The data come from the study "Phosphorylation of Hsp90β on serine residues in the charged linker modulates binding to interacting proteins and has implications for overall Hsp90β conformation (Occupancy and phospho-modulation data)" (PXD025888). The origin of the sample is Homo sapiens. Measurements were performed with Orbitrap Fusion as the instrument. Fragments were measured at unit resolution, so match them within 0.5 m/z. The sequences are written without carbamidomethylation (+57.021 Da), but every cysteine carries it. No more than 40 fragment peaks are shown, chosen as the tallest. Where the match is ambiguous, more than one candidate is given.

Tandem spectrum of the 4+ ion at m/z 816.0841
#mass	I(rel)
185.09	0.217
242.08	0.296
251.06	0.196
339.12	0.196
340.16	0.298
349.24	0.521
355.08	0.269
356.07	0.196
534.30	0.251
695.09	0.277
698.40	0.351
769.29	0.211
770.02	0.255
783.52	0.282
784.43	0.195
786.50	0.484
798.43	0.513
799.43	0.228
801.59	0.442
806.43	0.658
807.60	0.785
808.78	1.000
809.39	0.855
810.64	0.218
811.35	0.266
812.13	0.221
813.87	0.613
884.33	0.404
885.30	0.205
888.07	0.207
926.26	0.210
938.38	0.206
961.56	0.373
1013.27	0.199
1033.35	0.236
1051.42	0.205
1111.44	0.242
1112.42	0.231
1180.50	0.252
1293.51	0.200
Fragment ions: no ion series assigned
Rank 1: no confident match